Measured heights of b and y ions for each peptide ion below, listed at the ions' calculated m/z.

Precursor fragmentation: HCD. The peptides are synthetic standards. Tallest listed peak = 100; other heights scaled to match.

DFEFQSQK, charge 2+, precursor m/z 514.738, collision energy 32
147.113:19.7 y1
263.103:62.4 b2
275.171:9.6 y2
319.169:1.3 y5^2
362.203:44.6 y3
392.145:22.7 b3
457.224:3.0 y7^2
490.262:22.1 y4
539.214:2.1 b4
637.330:86.4 y5
766.373:100.0 y6

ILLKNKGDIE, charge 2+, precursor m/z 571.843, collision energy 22
148.060:14.6 y1
227.175:82.4 b2
261.145:19.9 y2
340.259:18.6 b3
433.193:5.2 y4
441.774:22.6 b8^2
458.759:92.8 y8^2
468.354:6.7 b4
498.316:96.8 b9^2
515.301:58.5 y9^2
561.288:5.6 y5
675.331:32.5 y6
710.492:8.6 b6
803.426:47.0 y7
882.541:37.2 b8
916.510:100.0 y8
995.625:10.7 b9

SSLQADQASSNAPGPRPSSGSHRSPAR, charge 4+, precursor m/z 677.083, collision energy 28
172.108:0.6 y3^2
175.071:3.6 b2
175.119:1.0 y1
288.155:4.6 b3
380.195:0.6 y11^3
416.214:10.0 b4
487.251:7.6 b5
515.938:3.5 y15^3
539.617:3.0 y16^3
577.631:3.3 y17^3
602.278:3.6 b6
606.642:11.9 y18^3
635.653:45.7 y19^3
659.332:49.7 y20^3
702.018:32.4 y21^3
730.337:2.2 b7
740.360:75.2 y22^3
759.364:1.3 b23^3
764.039:100.0 y23^3
773.403:0.7 y15^2
801.374:12.6 b8
806.725:27.1 y24^3
844.404:3.4 b26^3
844.420:3.4 y25^3

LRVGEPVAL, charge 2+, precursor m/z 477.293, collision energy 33
132.102:64.6 y1
203.139:62.1 y2
270.192:6.2 b2
278.166:4.5 b5^2
326.692:70.7 b6^2
369.261:3.0 b3
376.227:5.1 b7^2
399.260:2.8 y4
411.745:4.2 b8^2
426.282:4.2 b4
555.325:81.8 b5
652.378:29.2 b6
751.446:100.0 b7
822.483:40.8 b8
840.494:1.2 y8

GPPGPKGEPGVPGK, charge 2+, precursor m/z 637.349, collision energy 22
147.113:6.2 y1
155.081:5.4 b2
301.187:100.0 y3
309.156:2.3 b4
400.255:1.2 y4
487.259:3.0 b11^2
534.303:2.3 b6
535.785:2.3 b12^2
554.330:15.1 y6
560.311:8.9 y12^2
720.367:14.9 b8
740.394:2.1 y8
874.442:2.1 b10
965.541:2.2 y10
973.510:87.8 b11
1022.563:4.1 y11
1119.616:6.1 y12

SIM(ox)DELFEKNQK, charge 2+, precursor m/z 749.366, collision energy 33
147.113:23.0 y1
201.123:65.0 b2
275.171:14.0 y2
348.159:23.9 b3
389.214:53.5 y3
397.214:2.5 y6^2
453.756:3.3 y7^2
463.186:15.6 b4
517.309:58.6 y4
575.791:8.6 y9^2
592.228:22.1 b5
612.284:2.9 b10^2
646.352:52.5 y5
649.308:71.1 y10^2
705.312:9.4 b6
705.850:10.8 y11^2
793.420:100.0 y6
852.381:2.2 b7
906.504:63.4 y7
981.423:3.4 b8
1035.547:33.2 y8
1150.574:59.6 y9
1223.561:3.6 b10
1297.609:24.6 y10
1351.620:3.4 b11

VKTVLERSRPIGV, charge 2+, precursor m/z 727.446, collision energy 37
228.171:11.9 b2
329.218:8.4 b3
385.245:7.4 y4
392.743:5.6 y7^2
513.806:2.4 y9^2
535.327:13.0 b9^2
541.346:2.9 y5
563.341:3.0 y10^2
613.864:7.7 y11^2
628.378:5.8 y6
668.907:5.1 b12^2
677.912:100.0 y12^2
784.479:4.1 y7
1026.605:2.9 y9

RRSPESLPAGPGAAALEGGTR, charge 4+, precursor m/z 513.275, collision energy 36
157.108:0.6 b2^2
175.119:6.2 y1
276.167:1.2 y2
308.507:0.7 b8^3
313.210:0.5 b2
313.672:1.4 b5^2
316.672:2.2 y6^2
332.186:0.6 b9^3
333.188:4.5 y3
351.193:2.2 b10^3
352.190:0.5 y7^2
357.188:1.5 b6^2
383.544:2.0 b11^3
390.210:44.1 y4
402.551:6.8 b12^3
413.730:8.5 b7^2
423.227:0.5 y9^2
426.230:1.7 b13^3
449.909:0.5 b14^3
462.257:3.6 b8^2
497.775:12.0 b9^2
500.265:1.0 y11^2
519.252:48.9 y5
526.286:100.0 b10^2
574.812:2.3 b11^2
603.323:92.7 b12^2
626.337:2.7 b5
632.336:32.6 y6
638.841:44.7 b13^2
674.360:37.2 b14^2
703.373:26.9 y7
709.879:25.7 b15^2
766.421:2.4 b16^2
774.410:12.4 y8
826.453:2.0 b7
845.448:2.8 y9
902.469:6.4 y10
994.543:0.6 b9
999.522:0.4 y11
1051.564:1.2 b10

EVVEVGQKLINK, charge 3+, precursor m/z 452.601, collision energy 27
147.113:5.0 y1
229.118:27.1 b2
244.166:0.5 y4^2
261.156:7.5 y2
308.213:1.4 y5^2
328.187:2.7 b3
372.242:0.8 y6^2
374.240:4.4 y3
400.753:40.2 y7^2
450.287:66.7 y8^2
457.229:0.5 b4
487.324:5.0 y4
514.809:86.4 y9^2
564.343:100.0 y10^2
613.877:3.4 y11^2
615.419:5.3 y5
743.477:1.1 y6
800.499:12.1 y7
899.567:5.8 y8
982.557:0.7 b9
1028.610:1.1 y9

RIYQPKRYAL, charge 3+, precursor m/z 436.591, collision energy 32
132.102:19.1 y1
203.139:4.8 y2
217.132:0.6 b3^2
270.192:35.0 b2
281.161:1.6 b4^2
374.229:30.6 y6^2
433.256:85.4 b3
471.785:14.3 b7^2
519.790:2.3 y8^2
522.303:27.5 y4
553.317:6.9 b8^2
561.314:38.8 b4
576.332:2.2 y9^2
588.835:12.4 b9^2
650.398:27.5 y5
658.367:1.8 b5
747.451:100.0 y6
786.462:1.5 b6
875.510:3.7 y7
1038.573:3.2 y8

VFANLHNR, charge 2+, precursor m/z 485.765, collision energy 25
175.119:58.3 y1
247.144:37.5 b2
289.162:19.1 y2
318.181:8.3 b3
327.178:5.4 y5^2
362.696:53.1 y6^2
426.221:33.0 y3
436.230:81.9 y7^2
539.305:17.0 y4
653.348:37.8 y5
724.385:100.0 y6
871.453:21.6 y7

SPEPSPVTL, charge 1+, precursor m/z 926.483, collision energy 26
314.135:7.4 b3
429.271:38.1 y4
498.219:27.4 b5
613.356:100.0 y6
694.341:33.2 b7
795.388:14.4 b8

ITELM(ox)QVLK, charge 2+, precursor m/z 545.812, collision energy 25
147.113:14.4 y1
215.139:49.3 b2
260.197:11.2 y2
317.683:0.4 y5^2
344.182:8.0 b3
359.265:3.2 y3
374.225:1.5 y6^2
438.747:5.5 y7^2
457.266:3.4 b4
487.324:6.9 y4
489.270:31.6 y8^2
604.301:1.5 b5
634.359:20.1 y5
732.360:1.1 b6
747.443:33.0 y6
831.428:6.4 b7
876.486:100.0 y7
944.512:4.0 b8
977.534:60.9 y8

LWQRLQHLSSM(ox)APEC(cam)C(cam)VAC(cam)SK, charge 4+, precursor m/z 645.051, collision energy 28
147.113:3.4 y1
234.145:6.9 y2
282.644:1.5 y5^2
362.659:3.6 y6^2
394.175:9.4 y3
417.232:1.8 b10^3
442.675:10.0 y7^2
465.213:35.3 y4
481.770:3.7 b7^2
489.922:2.4 b12^3
522.273:1.5 b13^3
538.312:4.3 b8^2
555.722:24.5 y9^2
564.281:22.8 y5
565.287:12.5 b14^3
581.828:5.6 b9^2
618.631:2.1 b15^3
625.344:10.9 b10^2
698.861:33.5 b11^2
724.312:30.4 y6
734.380:100.0 b12^2
782.906:1.5 b13^2
825.473:3.5 b6
847.428:31.7 b14^2
884.342:24.2 y7
927.443:4.9 b15^2
1007.458:3.7 b16^2
1013.385:5.7 y8
1110.438:4.6 y9